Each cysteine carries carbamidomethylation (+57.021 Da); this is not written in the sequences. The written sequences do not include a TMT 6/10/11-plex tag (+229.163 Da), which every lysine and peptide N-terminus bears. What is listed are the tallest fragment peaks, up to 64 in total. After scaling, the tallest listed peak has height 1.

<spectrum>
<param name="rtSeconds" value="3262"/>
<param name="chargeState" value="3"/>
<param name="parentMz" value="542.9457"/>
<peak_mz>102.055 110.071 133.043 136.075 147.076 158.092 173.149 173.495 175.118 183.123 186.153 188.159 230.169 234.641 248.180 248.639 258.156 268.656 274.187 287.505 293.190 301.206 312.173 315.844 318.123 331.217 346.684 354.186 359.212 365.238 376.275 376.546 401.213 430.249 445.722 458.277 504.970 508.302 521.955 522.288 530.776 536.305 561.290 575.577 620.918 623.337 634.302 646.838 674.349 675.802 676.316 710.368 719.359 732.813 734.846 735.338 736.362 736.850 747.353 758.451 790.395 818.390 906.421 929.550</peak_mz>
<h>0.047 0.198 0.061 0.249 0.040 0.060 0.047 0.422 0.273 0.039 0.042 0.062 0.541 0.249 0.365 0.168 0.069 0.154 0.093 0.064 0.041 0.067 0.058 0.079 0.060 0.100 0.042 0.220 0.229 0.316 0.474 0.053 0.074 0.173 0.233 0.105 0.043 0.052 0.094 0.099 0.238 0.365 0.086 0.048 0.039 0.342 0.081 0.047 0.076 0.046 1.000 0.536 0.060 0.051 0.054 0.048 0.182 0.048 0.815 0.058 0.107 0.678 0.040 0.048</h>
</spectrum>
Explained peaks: 102.055 = Imm-E, 133.043 = Imm-C(cam), 230.169 = tag ion, 268.656 = y2(2+), 301.206 = b1, 312.173 = y3(2+), 346.684 = y4-18(2+), 376.275 = y1, 430.249 = b2, 536.305 = y2, 561.290 = b3, 623.337 = y3, 676.316 = b4, 710.368 = y4, 719.359 = a5, 747.353 = b5, 790.395 = a6, 818.390 = b6
Sequences that fit:
#1 AEMDAAVSSCK: 99%
Mods: only the fixed ones
Formula: C61[13C]8H117N15[15N]2O23S2
Explained intensity: 51%
Bonds covered: 10 of 10
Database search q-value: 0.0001
Observed mass: 1625.815 Da

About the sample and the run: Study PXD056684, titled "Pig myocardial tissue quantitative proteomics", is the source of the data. organism=Sus scrofa domesticus. Sample conditions: strain: Large White; material: myocardial tissue. Protease: trypsin. Mass spectrometer Orbitrap Fusion, fragmentation HCD.